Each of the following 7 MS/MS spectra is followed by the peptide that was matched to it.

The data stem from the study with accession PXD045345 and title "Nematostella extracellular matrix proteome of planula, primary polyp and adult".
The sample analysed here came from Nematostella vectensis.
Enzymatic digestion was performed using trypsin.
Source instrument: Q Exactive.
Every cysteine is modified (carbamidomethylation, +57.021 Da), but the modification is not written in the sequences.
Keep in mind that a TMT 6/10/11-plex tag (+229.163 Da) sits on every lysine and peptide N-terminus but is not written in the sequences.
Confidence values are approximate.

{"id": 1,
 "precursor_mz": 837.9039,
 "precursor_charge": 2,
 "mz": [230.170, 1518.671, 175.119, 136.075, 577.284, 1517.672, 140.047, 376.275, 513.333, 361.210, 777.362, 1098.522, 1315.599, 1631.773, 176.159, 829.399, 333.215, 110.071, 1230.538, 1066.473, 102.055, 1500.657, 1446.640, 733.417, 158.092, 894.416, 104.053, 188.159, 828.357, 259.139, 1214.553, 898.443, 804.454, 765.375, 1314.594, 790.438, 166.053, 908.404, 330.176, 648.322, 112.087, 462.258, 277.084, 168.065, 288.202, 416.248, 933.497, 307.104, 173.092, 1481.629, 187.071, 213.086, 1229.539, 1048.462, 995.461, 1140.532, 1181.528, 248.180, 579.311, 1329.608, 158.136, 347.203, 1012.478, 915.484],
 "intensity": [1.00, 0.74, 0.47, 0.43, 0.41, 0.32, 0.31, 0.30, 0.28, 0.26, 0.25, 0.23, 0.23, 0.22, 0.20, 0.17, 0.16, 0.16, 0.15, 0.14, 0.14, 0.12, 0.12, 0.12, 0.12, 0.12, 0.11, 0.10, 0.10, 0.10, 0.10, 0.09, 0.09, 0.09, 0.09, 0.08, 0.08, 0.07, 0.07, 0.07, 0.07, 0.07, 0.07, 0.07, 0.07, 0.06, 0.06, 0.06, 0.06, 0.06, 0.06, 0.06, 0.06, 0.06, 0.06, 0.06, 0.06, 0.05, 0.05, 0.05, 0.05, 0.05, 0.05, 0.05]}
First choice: MTDAEMTGYVATR (99%)
Fragment annotation:
ion	m/z
E immonium	102.055
M immonium	104.053
R-NH3 immonium	112.087
Y immonium	136.075
y1-NH3+	158.092
y1+	175.119
tag ion	230.170
y2-NH3+	259.139
y3-NH3+	330.176
a1+	333.215
y3+	347.203
b1+	361.210
b2+	462.258
b3+	577.284
b4+	648.322
b5+	777.362
y8+	898.443
b6+	908.404
b8-H2O+	1048.462
b8+	1066.473
y10+	1098.522
b9+	1229.539
y12+	1314.594

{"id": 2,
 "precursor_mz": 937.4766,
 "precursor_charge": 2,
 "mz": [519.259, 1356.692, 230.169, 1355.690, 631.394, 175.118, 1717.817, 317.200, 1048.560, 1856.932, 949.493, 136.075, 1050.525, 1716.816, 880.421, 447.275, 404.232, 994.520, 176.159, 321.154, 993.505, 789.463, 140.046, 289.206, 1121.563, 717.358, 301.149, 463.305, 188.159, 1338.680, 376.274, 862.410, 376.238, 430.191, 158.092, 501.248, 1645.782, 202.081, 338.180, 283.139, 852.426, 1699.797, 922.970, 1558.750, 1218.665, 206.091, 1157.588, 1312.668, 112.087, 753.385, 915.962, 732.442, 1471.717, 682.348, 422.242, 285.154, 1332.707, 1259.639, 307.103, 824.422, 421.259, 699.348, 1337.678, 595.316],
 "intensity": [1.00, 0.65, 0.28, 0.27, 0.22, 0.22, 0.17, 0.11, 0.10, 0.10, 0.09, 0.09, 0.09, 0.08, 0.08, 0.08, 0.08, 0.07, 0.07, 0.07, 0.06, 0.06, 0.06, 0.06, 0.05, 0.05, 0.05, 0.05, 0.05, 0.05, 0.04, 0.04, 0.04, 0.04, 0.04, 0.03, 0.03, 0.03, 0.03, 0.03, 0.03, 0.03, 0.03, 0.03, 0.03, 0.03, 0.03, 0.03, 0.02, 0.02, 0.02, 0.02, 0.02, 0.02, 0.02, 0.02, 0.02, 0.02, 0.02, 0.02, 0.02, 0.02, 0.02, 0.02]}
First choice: SSDPTYLGAASSAVYR (99%)
Fragment annotation:
ion	m/z
R-NH3 immonium	112.087
Y immonium	136.075
y1-NH3+	158.092
y1+	175.118
tag ion	230.169
a1+	289.206
b1+	317.200
y2-NH3+	321.154
y2+	338.180
a2+	376.238
b2+	404.232
b3-H2O+	501.248
b3+	519.259
y5+	595.316
y6+	682.348
b5-H2O+	699.348
b5+	717.358
y7+	753.385
y8+	824.422
a6+	852.426
b6-H2O+	862.410
b6+	880.421
b7+	993.505
y10+	994.520
b8+	1050.525
b9+	1121.563
y11+	1157.588
y13-H2O+	1337.678
y13+	1355.690

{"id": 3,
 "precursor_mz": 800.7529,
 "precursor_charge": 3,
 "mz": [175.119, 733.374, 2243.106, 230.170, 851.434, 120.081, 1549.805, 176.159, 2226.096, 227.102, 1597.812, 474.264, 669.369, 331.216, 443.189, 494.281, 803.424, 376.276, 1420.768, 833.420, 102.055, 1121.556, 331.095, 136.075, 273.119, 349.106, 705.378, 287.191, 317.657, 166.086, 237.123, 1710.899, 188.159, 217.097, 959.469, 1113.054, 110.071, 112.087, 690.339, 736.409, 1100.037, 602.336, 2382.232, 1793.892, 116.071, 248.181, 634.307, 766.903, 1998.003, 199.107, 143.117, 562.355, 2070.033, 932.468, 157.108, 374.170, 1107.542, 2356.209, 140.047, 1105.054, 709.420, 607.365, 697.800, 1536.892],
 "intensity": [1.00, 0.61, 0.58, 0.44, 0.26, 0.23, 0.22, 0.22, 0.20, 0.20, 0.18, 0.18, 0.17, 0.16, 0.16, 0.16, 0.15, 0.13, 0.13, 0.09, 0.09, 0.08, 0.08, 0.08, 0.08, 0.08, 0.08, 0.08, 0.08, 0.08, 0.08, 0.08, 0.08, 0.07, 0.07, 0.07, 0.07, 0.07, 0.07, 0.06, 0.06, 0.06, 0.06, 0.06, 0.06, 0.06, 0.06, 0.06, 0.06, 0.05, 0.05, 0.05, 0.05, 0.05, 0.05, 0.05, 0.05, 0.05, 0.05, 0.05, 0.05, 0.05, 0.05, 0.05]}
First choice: TYLEDEKMELSEALDR (99%)
Fragment annotation:
ion	m/z
E immonium	102.055
R-NH3 immonium	112.087
Y immonium	136.075
y1-H2O+	157.108
y1+	175.119
tag ion	230.170
y2-NH3+	273.119
b1+	331.216
y4+	474.264
b2+	494.281
int(DEK)	602.336
b3+	607.365
b7++	669.369
y6+	690.339
int(DEKM)	733.374
b4+	736.409
y11-NH3++	766.903
y7+	803.424
b5-H2O+	833.420
b5+	851.434
y8+	932.468
b15-NH3++	1105.054
y10+	1420.768
y11+	1549.805
b9+	1597.812
b10+	1710.899
y13+	1793.892
b13+	1998.003
y15+	2070.033
b15+	2226.096

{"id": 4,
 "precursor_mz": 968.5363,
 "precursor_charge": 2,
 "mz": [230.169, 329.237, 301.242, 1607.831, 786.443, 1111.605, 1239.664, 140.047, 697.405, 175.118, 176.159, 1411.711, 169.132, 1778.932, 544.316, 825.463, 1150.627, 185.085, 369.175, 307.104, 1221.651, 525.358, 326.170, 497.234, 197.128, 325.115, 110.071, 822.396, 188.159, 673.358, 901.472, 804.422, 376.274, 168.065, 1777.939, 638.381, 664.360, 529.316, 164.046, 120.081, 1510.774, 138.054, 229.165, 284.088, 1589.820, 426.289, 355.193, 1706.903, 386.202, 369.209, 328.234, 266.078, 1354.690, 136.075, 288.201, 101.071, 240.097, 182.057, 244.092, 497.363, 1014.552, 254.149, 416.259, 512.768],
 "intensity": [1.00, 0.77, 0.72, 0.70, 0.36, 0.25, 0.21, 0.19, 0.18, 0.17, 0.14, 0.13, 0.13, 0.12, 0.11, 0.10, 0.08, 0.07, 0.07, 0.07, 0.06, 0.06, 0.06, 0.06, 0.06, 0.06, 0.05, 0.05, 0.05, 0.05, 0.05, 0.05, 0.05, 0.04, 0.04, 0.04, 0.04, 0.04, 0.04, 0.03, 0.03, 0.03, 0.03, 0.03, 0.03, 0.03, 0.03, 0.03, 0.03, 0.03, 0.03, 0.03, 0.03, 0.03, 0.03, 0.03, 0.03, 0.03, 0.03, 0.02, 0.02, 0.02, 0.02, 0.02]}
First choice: VPVGDQPLDIEQQIR (99%)
Fragment annotation:
ion	m/z
Q immonium	101.071
int(PV-CO)	169.132
y1+	175.118
int(PV)	197.128
tag ion	230.169
int(DQ)	244.092
int(PVG)	254.149
y2+	288.201
a1+	301.242
int(PLD)	326.170
b1+	329.237
int(PVGD)	369.175
y3+	416.259
b2+	426.289
int(PVGDQ)	497.234
a3+	497.363
b3+	525.358
y4+	544.316
y5+	673.358
b5+	697.405
y6+	786.443
y14++	804.422
b6+	825.463
y7+	901.472
y8+	1014.552
y9+	1111.605
b9+	1150.627
y10-H2O+	1221.651
y10+	1239.664
y11+	1354.690
y12+	1411.711
y13+	1510.774
y14-H2O+	1589.820
y14+	1607.831

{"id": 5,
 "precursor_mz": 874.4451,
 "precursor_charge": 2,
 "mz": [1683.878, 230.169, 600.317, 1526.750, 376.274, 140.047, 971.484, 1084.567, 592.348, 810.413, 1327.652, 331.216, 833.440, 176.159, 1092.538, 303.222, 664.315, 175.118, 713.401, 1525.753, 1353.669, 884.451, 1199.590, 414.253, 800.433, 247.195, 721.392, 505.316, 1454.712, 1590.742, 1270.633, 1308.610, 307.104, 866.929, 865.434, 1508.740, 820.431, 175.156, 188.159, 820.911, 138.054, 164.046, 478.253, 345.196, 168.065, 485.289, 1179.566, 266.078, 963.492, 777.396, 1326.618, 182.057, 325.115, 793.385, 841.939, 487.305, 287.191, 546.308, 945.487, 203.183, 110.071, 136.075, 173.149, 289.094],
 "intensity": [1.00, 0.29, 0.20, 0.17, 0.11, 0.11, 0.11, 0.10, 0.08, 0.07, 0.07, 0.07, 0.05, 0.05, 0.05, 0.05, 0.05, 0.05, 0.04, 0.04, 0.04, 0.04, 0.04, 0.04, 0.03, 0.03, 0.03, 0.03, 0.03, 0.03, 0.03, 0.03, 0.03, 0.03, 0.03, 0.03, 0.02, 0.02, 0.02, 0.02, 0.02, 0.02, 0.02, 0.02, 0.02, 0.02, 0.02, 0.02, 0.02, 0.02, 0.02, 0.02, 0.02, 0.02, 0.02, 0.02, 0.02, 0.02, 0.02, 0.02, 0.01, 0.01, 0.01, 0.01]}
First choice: TM(ox)ADISYESEK (99%)
Fragment annotation:
ion	m/z
Y immonium	136.075
tag ion	230.169
a1+	303.222
b1+	331.216
y1+	376.274
b2-CH4SO+	414.253
b2+	478.253
b3-CH4SO+	485.289
y2-H2O+	487.305
y2+	505.316
y3+	592.348
b4-CH4SO+	600.317
b4+	664.315
b5-CH4SO+	713.401
y4+	721.392
b5+	777.396
b6-CH4SO+	800.433
prec-H2O++	865.434
y5+	884.451
b7-CH4SO+	963.492
y6+	971.484
y7+	1084.567
b8-CH4SO+	1092.538
b9-CH4SO+	1179.566
y8+	1199.590
y9+	1270.633
b10-CH4SO+	1308.610
y10-CH4SO+	1353.669

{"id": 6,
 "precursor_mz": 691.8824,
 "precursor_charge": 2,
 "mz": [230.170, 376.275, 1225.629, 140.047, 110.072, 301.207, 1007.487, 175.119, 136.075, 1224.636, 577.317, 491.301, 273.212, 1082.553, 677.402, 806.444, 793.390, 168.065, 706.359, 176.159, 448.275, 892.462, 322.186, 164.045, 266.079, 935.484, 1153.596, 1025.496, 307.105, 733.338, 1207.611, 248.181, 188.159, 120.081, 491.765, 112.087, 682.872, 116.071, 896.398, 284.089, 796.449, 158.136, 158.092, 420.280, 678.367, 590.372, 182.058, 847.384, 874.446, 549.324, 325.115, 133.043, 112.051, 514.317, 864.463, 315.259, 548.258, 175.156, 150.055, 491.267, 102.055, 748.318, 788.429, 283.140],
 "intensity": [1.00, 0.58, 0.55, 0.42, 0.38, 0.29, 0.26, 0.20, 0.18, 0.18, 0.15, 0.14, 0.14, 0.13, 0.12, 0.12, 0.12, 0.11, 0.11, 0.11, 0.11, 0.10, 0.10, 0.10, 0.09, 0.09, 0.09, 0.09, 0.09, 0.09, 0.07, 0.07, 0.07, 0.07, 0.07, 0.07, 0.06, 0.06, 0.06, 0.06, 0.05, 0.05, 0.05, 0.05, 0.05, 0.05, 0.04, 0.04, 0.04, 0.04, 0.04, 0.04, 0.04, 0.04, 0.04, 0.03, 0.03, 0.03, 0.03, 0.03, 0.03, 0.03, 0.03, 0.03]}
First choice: AFEESVDK (99%)
Fragment annotation:
ion	m/z
E immonium	102.055
F immonium	120.081
tag ion	230.170
a1+	273.212
b1+	301.207
y1+	376.275
a2+	420.280
b2+	448.275
y2+	491.301
a3+	549.324
b3+	577.317
y3+	590.372
y4+	677.402
a4+	678.367
prec-H2O++	682.872
b4+	706.359
y5-H2O+	788.429
b5+	793.390
y5+	806.444
a6+	864.463
b6-H2O+	874.446
b6+	892.462
y6+	935.484
b7+	1007.487
y7+	1082.553

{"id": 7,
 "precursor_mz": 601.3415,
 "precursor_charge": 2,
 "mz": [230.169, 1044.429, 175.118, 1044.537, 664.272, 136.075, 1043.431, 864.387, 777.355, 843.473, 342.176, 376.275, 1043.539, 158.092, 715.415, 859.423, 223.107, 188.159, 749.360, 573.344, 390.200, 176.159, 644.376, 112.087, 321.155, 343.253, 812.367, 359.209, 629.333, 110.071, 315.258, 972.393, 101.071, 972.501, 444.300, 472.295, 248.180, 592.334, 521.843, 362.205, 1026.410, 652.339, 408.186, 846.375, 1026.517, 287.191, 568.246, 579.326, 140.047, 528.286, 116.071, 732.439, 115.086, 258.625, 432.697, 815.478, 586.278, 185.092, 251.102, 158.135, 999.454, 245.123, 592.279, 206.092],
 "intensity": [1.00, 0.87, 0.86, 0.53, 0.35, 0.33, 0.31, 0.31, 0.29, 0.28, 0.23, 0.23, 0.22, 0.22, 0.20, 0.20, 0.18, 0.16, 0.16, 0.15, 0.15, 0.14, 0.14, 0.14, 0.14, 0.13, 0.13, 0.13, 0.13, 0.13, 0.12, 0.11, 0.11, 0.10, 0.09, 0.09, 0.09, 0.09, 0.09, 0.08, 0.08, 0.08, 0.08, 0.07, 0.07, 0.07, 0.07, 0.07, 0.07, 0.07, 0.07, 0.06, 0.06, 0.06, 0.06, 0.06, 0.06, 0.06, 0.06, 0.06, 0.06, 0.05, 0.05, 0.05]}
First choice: LTEAAQPSR (99%)
Fragment annotation:
ion	m/z
Q immonium	101.071
R-NH3 immonium	112.087
y1-NH3+	158.092
y1+	175.118
tag ion	230.169
y2-NH3+	245.123
a1+	315.258
y3-NH3+	342.176
b1+	343.253
b2+	444.300
b3+	573.344
prec-H2O++	592.334
y6+	629.333
b4+	644.376
b5+	715.415
a6+	815.478
b6+	843.473
y8+	859.423